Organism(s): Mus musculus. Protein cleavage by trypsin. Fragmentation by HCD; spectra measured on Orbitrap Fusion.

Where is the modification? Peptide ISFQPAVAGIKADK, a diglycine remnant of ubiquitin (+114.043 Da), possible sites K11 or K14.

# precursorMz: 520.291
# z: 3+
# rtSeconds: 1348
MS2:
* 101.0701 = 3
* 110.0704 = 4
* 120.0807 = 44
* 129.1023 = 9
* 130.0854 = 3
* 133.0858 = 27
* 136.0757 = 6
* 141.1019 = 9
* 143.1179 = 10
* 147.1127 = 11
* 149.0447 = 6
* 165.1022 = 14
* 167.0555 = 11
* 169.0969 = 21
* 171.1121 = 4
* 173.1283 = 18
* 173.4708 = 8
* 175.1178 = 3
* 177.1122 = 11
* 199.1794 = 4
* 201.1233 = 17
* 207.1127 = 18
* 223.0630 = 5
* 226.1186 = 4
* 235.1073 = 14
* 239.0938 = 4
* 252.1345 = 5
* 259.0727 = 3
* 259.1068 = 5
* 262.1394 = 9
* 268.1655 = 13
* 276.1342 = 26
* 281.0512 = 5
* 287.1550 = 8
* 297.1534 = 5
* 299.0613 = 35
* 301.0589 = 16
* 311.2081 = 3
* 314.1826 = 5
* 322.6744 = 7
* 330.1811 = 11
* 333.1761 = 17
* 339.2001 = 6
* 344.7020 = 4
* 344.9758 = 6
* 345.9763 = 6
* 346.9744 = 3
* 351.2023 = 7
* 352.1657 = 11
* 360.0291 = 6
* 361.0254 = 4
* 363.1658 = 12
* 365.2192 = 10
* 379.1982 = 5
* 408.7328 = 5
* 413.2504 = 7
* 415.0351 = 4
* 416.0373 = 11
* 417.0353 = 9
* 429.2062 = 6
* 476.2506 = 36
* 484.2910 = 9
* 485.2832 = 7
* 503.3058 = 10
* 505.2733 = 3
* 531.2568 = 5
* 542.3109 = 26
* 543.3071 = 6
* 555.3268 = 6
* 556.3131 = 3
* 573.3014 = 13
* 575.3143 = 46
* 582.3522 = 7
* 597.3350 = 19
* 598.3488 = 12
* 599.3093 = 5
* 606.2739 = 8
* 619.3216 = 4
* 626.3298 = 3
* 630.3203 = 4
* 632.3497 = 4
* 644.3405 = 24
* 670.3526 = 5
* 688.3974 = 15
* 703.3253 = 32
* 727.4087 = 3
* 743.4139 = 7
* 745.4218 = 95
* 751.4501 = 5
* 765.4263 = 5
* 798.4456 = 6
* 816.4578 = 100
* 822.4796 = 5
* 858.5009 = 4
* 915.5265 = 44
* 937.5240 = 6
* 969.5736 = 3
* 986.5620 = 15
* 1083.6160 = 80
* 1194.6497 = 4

K11 carries the modification: ISFQPAVAGIK[GG]ADK. Supporting ion data: y1 at 147.1127, y2 at 262.1394 and y3 at 333.1761. Fit: K11, not K14.

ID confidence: secure, 99%
Peaks accounted for: immonium Q at 101.0701, immonium F at 120.0807, y1-H2O at 129.1023, y1-NH3 at 130.0854, int. PA-CO at 141.1019, int. AV-CO at 143.1179, y1 at 147.1127, int. PA at 169.0969, int. AV at 171.1121, a2 at 173.1283, b2 at 201.1233, int. SF-CO at 207.1127, int. QP at 226.1186, int. SF at 235.1073, y2 at 262.1394, int. PAV at 268.1655, int. FQ at 276.1342, int. QPA at 297.1534, int. K[GG]A at 314.1826, b3-H2O at 330.1811, y3 at 333.1761, int. PAVA at 339.2001, y5++ at 344.7020, int. SFQ at 363.1658, y7++ at 408.7328, int. GIK[GG] at 413.2504, int. K[GG]AD at 429.2062, b4 at 476.2506, int. AGIK[GG] at 484.2910, y10++ at 542.3109, b5 at 573.3014, y4 at 575.3143, y11-H2O++ at 597.3350, b6-H2O at 626.3298, b6 at 644.3405, y5 at 688.3974, y6-H2O at 727.4087, b7 at 743.4139, y6 at 745.4218, y7-H2O at 798.4456, y7 at 816.4578, y8 at 915.5265, y9 at 986.5620, y10 at 1083.6160, y11-NH3 at 1194.6497